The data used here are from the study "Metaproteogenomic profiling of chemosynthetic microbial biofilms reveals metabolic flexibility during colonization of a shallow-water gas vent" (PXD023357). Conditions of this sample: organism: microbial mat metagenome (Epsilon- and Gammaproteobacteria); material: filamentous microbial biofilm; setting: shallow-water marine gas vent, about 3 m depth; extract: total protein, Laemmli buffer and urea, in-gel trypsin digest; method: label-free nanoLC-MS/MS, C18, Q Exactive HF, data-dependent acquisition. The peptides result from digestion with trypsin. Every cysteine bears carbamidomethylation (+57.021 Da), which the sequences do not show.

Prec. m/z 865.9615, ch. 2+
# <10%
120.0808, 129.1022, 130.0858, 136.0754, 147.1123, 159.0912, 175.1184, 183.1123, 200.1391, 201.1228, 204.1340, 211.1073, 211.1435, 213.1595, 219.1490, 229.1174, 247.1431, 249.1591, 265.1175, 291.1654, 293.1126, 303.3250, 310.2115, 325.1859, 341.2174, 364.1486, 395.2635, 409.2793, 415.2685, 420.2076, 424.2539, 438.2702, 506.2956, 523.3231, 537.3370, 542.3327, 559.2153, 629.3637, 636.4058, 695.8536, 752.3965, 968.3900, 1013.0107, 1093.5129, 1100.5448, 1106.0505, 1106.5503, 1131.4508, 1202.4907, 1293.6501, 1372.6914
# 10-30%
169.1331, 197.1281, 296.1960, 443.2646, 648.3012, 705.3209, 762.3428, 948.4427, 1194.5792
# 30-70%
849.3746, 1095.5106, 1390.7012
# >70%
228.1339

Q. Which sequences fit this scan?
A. LNIPVVFVSGGPMESGK
Chance of being right: 0.99

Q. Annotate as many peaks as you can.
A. {"y1": 147.11, "y2": 204.13, "y3": 291.17, "y4": 420.21, "y6": 648.30, "y7": 705.32, "y8": 762.34, "y9": 849.37, "y10": 948.44, "y11": 1095.51, "y12": 1194.58, "y13": 1293.65, "y14": 1390.70, "y14^2": 695.85, "y15^2": 752.40, "b2": 228.13, "b3": 341.22, "b4": 438.27, "b5": 537.34, "b6": 636.41, "y1-H2O": 129.10, "y1-NH3": 130.09, "y14-H2O": 1372.69, "b2-NH3": 211.11, "a2": 200.14, "int. PV-CO": 169.13, "int. PV": 197.13, "int. IP": 211.14, "int. VF-CO": 219.15, "int. VF": 247.14, "int. PVV": 296.20, "int. IPV": 310.21, "int. NIP": 325.19, "int. IPVV": 409.28, "int. NIPV": 424.25, "int. PVVF": 443.26, "int. PVVFV": 542.33, "int. PVVFVS": 629.36, "imm F": 120.08}